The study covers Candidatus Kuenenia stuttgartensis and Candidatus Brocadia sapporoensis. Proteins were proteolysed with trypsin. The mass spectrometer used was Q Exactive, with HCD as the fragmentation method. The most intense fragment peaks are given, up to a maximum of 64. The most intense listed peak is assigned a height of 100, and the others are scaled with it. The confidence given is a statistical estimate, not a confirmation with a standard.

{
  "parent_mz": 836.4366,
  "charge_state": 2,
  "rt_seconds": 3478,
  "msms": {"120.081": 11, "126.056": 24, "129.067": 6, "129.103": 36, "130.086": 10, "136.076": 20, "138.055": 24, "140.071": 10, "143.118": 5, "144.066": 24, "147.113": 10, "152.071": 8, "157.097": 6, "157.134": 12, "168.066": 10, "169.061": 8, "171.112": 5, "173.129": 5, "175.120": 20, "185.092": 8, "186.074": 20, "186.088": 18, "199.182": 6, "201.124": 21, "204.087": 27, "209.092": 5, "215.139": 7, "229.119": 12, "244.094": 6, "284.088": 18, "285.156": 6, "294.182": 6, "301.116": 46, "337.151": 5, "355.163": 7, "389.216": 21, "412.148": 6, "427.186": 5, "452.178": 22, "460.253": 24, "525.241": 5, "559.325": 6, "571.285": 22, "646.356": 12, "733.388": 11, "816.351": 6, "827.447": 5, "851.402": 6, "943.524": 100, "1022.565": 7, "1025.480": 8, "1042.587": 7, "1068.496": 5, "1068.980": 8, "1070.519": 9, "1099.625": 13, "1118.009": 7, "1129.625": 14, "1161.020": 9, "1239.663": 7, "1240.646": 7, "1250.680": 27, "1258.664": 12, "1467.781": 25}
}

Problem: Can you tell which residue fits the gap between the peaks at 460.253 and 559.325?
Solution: The gap is 99.072, which matches valine (V), residue mass 99.068.

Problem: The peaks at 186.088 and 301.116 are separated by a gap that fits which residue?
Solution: gap=115.028; residue=aspartate (D); residue mass=115.027

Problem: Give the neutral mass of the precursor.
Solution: That works out to 1670.859 Da: (m/z − 1.00728) × 2.

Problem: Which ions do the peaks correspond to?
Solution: 147.11: y1 +K | 389.22: y4 +GGQ | 460.25: y5 +A | 559.33: y6 +V | 646.36: y7 +S | 733.39: y8 +S | 943.52: y10 +PL | 1042.59: y11 +V | 1129.63: y12 +S | 1258.66: y13 +E | 186.09: b2 +GQ | 301.12: b3 +D | 129.10: y1-H2O | 130.09: y1-NH3 | 1240.65: y13-H2O | 169.06: b2-NH3 | 284.09: b3-NH3 | 285.16: int VAGG

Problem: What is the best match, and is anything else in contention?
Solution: {"GQDIESVPLSSVAGGQK": 0.99}

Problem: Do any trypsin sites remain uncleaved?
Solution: No.

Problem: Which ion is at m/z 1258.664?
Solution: m/z 1258.664 represents y13, namely the last 13 residues (ESVPLSSVAGGQK), charge 1+.

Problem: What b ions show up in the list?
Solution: b2 and b3.